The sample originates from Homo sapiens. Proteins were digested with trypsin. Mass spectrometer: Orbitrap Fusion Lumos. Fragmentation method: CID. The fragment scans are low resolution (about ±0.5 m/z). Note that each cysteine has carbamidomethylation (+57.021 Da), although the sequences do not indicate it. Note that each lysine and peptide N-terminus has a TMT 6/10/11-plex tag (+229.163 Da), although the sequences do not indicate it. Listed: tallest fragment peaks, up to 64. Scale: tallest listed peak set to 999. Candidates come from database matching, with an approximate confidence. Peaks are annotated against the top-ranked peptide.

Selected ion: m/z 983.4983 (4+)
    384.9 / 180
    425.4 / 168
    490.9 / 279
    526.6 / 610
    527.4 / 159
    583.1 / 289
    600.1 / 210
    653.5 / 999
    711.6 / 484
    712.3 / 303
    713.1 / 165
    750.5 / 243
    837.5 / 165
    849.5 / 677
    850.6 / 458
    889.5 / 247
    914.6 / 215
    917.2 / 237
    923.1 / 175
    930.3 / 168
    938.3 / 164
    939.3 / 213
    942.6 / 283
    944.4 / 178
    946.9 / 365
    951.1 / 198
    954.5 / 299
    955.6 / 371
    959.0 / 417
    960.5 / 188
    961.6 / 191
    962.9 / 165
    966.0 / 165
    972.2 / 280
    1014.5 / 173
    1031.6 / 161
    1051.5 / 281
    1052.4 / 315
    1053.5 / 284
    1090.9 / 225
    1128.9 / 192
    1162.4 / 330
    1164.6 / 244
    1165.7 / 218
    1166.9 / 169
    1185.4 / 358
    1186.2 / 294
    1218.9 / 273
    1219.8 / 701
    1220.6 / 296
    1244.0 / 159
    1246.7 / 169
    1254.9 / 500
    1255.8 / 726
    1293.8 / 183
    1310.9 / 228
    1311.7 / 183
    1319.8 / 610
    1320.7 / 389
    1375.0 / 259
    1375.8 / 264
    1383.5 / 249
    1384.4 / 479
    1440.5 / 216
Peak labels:
526.6,y7++ or b8++
712.3,y11++
955.6,b7
1051.5,y7
1052.4,b8
1128.9,y19++
1164.6,y8
1165.7,y8 isotope
1218.9,b20++
1244.0,y21++
1254.9,b21++
1375.0,y23++ or b24-H2O++
1384.4,b24++
1440.5,y24++ or b25++
ID: DDPVIEGPMYVTEMAFLSDPADGSLYILGTQK [0.90]
Elemental formula: C171[13C]8H278N36[15N]2O56S2
Calculated monoisotopic mass: 3929.9724 Da
Share of listed intensity explained: 23%
Backbone bonds with an ion: 8 of 31
Protein match: Serine/threonine-protein kinase/endoribonuclease IRE2 (ERN2, Q76MJ5)
Species: Homo sapiens
Precursor neutral mass: 3929.964 Da
Order taken from the database: D1-G7, M9-V11, T12-E13, M14-P20, D22-S24, Y26-K32